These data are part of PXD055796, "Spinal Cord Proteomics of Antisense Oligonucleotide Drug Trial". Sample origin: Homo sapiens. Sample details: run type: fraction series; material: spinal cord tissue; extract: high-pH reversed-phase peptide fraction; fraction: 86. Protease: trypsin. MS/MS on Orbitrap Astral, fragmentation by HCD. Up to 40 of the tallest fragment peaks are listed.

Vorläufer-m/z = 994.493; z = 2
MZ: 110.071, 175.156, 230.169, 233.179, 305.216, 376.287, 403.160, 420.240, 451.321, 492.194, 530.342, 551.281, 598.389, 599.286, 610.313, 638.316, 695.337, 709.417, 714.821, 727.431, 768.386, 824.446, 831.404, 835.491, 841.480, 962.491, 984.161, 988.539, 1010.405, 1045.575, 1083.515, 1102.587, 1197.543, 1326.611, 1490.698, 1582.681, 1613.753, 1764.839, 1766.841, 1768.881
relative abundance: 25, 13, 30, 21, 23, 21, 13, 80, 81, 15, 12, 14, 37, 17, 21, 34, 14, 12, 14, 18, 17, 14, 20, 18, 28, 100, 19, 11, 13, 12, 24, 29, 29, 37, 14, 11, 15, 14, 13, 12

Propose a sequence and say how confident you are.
{"(tmtpro)-DMSGTM(ox)GFNEFK(tmtpro)": "secure"}

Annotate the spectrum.
mz,ion
451.32,y1
598.39,y2
727.43,y3
841.48,y4
988.54,y5
1045.58,y6
420.24,b1
551.28,b2
638.32,b3
695.34,b4
709.42,y3-H2O
824.45,y4-NH3
1083.52,b8-CH4SO
610.31,a3
962.49,p-CH4SO++
305.22,whole tag

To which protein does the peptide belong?
Sorcin (SRI, P30626), residues 85 to 96.

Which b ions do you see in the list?
b1, b2, b3 and b4.

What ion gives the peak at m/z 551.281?
That peak, m/z 551.281, is b2: the first 2 residues (DM), charge 1+.

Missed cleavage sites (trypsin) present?
No missed sites.